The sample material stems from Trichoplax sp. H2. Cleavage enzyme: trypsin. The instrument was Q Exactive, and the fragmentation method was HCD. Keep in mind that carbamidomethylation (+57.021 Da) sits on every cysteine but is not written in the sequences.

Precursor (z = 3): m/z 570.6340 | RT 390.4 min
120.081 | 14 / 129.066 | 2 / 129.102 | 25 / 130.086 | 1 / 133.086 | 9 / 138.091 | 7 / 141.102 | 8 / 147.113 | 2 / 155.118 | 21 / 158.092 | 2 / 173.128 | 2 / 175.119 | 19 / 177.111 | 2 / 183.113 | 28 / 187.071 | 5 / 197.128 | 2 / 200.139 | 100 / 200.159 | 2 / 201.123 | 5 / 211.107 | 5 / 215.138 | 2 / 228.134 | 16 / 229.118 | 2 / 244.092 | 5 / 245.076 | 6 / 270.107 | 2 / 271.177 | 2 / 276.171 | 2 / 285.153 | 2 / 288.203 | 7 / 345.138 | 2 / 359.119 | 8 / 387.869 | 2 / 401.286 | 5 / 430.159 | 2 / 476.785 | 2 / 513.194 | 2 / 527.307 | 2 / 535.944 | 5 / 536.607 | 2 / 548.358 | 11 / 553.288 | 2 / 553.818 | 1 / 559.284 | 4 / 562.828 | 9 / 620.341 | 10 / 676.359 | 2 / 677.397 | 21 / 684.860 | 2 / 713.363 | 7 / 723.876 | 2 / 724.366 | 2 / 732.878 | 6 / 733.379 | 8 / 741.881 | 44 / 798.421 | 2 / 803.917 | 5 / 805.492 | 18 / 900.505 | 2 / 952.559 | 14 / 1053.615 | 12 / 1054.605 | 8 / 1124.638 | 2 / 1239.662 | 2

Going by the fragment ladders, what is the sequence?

The uncharged mass of the precursor at m/z 570.6340 (3+) is 1708.880 Da.

y series, read from the C-terminus, starting from water plus a proton (19.018):
y1 175.119: +156.101 = R
y2 288.203: +113.084 = L/I
y3 401.286: +113.083 = L/I
y4 548.358: +147.072 = F
y5 677.397: +129.039 = E
y6 805.492: +128.095 = K
y7 952.559: +147.067 = F
y8 1053.615: +101.056 = T
y9 1124.638: +71.023 = A
y10 1239.662: +115.024 = D
From the last y ion up to MH+: 470.23 = a stretch of undetermined residues

The b ladder begins at 1.007 (a proton) and is read from the N-terminus:
b2 228.134: +227.127 = maybe A + R, or L/I + N, or Q + V; order not shown
b3 285.153: +57.019 = G

Across the two ladders, b 285.153 to the complement of y 1239.662: 186.08 = maybe W, or A + D, or E + G; order not shown

Sequence with mass gaps: (227.127 Da)G(186.08 Da)DATFKEFLLR. L = Leu or Ile.

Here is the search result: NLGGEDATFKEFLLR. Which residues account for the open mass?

227.127 = NL (calculated 227.127)
186.08 = GE (calculated 186.064)
Peptide mass: 1708.878 Da (calculated).

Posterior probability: 99%
Assigned peaks: 175.119 is y1 | 288.203 is y2 | 401.286 is y3 | 548.358 is y4 | 677.397 is y5 | 805.492 is y6 | 952.559 is y7 | 476.785 is y7^2 | 1053.615 is y8 | 527.307 is y8^2 | 1124.638 is y9 | 562.828 is y9^2 | 1239.662 is y10 | 620.341 is y10^2 | 684.860 is y11^2 | 713.363 is y12^2 | 741.881 is y13^2 | 798.421 is y14^2 | 228.134 is b2 | 285.153 is b3 | 158.092 is y1-17 | 271.177 is y2-17 | 553.818 is y9-18^2 | 676.359 is y11-17^2 | 732.878 is y13-18^2 | 733.379 is y13-17^2 | 211.107 is b2-17 | 200.139 is a2 | 187.071 is int. GE | 244.092 is int. GGE | 245.076 is int. ED | 276.171 is int. FK | 359.119 is int. GGED | 120.081 is imm(F)